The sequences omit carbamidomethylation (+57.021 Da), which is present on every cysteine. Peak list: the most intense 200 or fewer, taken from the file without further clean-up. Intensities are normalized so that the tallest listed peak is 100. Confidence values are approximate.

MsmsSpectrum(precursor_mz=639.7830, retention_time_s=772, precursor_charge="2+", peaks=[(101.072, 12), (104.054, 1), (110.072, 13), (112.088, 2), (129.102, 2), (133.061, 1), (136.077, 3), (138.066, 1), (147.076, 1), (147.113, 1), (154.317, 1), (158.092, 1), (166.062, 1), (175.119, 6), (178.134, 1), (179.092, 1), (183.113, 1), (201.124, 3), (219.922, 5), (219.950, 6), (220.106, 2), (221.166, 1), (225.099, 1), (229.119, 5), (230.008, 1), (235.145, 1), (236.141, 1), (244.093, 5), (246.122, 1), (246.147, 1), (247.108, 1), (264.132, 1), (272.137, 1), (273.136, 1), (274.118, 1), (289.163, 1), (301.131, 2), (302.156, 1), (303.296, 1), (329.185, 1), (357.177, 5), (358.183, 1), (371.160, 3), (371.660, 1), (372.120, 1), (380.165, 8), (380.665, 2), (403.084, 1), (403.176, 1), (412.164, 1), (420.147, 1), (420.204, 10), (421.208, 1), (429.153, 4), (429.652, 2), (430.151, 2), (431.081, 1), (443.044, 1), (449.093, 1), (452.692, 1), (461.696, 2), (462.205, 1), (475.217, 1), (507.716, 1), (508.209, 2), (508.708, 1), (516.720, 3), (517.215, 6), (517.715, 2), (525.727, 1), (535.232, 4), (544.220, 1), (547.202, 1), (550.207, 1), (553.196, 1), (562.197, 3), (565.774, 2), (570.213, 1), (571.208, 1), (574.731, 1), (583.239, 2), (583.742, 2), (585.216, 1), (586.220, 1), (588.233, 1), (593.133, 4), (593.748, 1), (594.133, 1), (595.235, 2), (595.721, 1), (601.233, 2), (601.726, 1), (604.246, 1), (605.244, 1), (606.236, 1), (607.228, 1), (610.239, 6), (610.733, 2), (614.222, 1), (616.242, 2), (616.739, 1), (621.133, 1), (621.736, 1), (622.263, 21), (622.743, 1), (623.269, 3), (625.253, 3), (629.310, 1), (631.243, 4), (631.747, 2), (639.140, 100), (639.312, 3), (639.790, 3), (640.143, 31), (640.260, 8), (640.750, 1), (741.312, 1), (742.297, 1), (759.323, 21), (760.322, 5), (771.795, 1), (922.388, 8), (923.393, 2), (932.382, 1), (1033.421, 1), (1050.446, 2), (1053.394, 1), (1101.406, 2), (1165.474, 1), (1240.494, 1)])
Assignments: 175.119 -> y1 +R, 289.163 -> y2 +N, 420.204 -> y3 +M, 535.232 -> y4 +D, 622.263 -> y5 +S, 759.323 -> y6 +H, 380.165 -> y6 2+, 922.388 -> y7 +Y, 461.696 -> y7 2+, 1050.446 -> y8 +Q, 525.727 -> y8 2+, 1165.474 -> y9 +D, 583.239 -> y9 2+, 229.119 -> b2 +LD, 357.177 -> b3 +Q, 158.092 -> y1-NH3, 272.137 -> y2-NH3, 403.176 -> y3-NH3, 517.215 -> y4-H2O, 604.246 -> y5-H2O, 741.312 -> y6-H2O, 742.297 -> y6-NH3, 371.160 -> y6-H2O 2+, 452.692 -> y7-H2O 2+, 1033.421 -> y8-NH3, 516.720 -> y8-H2O 2+, 574.731 -> y9-NH3 2+, 201.124 -> a2, 329.185 -> a3, 225.099 -> internal-HS, 244.093 -> internal-DQ, 273.136 -> internal-YH-CO, 301.131 -> internal-YH, 544.220 -> internal-DQYH, 101.072 -> Imm-Q, 104.054 -> Imm-M, 110.072 -> Imm-H, 112.088 -> Imm-R-NH3, 136.077 -> Imm-Y, 358.183 -> b3 13C, 371.660 -> y6-H2O 2+ 13C, 380.665 -> y6 2+ 13C, 421.208 -> y3 13C, 583.742 -> y9 2+ 13C, 605.244 -> y5-H2O 13C, 623.269 -> y5 13C, 760.322 -> y6 13C, 923.393 -> y7 13C
Top hit: LDQYHSDMNR
Probability correct: 0.99
Mass error: +4.3 ppm; Matched intensity: 42%; Source protein: Small heat shock protein, putative (PF3D7_1304500, Q8IES0); Protein positions: 39-48

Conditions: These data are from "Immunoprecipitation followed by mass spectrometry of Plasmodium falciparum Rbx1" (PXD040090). In terms of species, the sample is from Plasmodium falciparum 3D7. Recorded for this sample: genotype: episomal PfRbx1-myc expression; treatment: Myc-Trap immunoprecipitation; extract: anti-Myc immunoprecipitate eluate. Proteolysis was carried out with trypsin. Instrument: Q Exactive HF, HCD.